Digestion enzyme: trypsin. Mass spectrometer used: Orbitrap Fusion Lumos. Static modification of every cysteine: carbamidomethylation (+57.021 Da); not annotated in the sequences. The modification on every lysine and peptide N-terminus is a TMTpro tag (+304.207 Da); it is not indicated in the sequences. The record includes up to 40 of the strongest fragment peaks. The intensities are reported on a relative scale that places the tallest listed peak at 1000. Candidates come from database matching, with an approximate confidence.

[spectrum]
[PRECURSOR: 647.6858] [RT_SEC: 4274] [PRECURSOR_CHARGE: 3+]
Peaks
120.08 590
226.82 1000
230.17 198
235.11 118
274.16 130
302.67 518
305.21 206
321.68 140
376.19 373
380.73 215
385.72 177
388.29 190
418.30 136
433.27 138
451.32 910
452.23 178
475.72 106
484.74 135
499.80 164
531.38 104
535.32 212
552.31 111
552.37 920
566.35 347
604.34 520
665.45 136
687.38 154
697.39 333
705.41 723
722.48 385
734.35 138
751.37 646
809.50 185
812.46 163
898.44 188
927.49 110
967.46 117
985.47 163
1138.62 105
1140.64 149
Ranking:
  QNGM(ox)FSFSGLTK - 99%
Chemical formula: C74[13C]14H139N17[15N]4O25S
Theoretical neutral mass: 1940.0323 Da
Error: +1.7 ppm
Assigned peaks: {"y2": 552.37, "y1": 451.32, "b4": 751.37, "imm. F": 120.08, "b3": 604.34, "y4": 722.48, "cleaved tag": 305.21, "b5": 898.44, "y5": 809.50, "b6": 985.47, "b4-CH4SO": 687.38, "b1": 433.27, "b4-NH3": 734.35, "y3": 665.45, "int(FS)": 235.11, "b6-H2O": 967.46}